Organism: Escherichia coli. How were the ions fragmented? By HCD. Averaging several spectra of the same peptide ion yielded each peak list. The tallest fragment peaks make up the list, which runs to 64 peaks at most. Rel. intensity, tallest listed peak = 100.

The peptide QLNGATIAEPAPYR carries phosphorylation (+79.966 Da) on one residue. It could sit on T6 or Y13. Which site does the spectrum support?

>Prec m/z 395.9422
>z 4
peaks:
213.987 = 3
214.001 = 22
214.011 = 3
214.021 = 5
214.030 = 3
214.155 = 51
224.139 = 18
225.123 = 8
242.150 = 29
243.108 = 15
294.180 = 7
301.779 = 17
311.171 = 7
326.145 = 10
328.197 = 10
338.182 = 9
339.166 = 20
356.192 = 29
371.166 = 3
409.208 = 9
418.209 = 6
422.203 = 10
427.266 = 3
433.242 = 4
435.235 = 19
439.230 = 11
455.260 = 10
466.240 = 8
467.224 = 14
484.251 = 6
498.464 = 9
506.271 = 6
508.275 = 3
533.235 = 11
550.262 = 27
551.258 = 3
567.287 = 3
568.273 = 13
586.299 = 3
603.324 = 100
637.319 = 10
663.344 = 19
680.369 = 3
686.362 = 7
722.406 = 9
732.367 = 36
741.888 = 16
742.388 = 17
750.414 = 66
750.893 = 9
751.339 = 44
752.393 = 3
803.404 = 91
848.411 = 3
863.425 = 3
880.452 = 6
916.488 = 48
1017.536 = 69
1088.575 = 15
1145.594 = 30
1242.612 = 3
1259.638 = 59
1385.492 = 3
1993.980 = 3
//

T6 accounts for y5 at 603.324, y7 at 803.404 and y8 at 916.488, which Y13 cannot do. The peptide is QLNGAT[Phospho]IAEPAPYR; the site is T6.

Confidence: 99%
Peaks accounted for:
ion	m/z
a2	214.155
b2-18	224.139
b2-17	225.123
b2	242.150
NGA internal	243.108
a3	328.197
y2	338.182
b3-17	339.166
b3	356.192
y3-17	418.209
y3	435.235
b5-18	466.240
b5-17	467.224
b5	484.251
y4	506.271
b6-98	567.287
y5-17	586.299
y5	603.324
b7-98	680.369
y6	732.367
y7	803.404
b9-98	880.452
y8	916.488
b12-98	1145.594